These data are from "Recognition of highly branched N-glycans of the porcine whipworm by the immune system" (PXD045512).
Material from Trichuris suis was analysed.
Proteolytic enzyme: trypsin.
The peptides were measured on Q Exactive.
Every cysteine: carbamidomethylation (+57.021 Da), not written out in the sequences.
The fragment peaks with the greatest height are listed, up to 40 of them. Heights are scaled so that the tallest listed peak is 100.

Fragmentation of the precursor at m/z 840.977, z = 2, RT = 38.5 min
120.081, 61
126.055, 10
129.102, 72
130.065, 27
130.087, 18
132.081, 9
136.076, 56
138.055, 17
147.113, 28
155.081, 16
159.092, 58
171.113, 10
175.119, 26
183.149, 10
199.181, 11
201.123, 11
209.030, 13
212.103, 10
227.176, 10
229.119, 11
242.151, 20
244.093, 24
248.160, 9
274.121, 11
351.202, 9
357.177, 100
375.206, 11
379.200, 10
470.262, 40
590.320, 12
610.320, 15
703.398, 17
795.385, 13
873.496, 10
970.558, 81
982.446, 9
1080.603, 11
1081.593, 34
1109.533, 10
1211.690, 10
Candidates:
1. IDQLIQPGILNDLTK, probability 99%
Modified residues: none
Monoisotopic mass: 1679.9458 Da
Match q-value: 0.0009
Taxon: Trichuris suis
Residues whose order the peaks leave open: I1-D2, I5-Q6, G8-I9, N11-L13
Assignments: y1 = 147.113, y2 = 248.160, y5 = 590.320, y6 = 703.398, y8 = 873.496, y9 = 970.558, y11 = 1211.690, b2 = 229.119, b3 = 357.177, b4 = 470.262, y1-H2O = 129.102, y1-NH3 = 130.087, y10-H2O = 1080.603, y10-NH3 = 1081.593, a2 = 201.123, int. PG = 155.081, int. GI = 171.113, int. LI-CO = 199.181, int. LI = 227.176, int. QL = 242.151, int. DQ = 244.093, int. PGILND = 610.320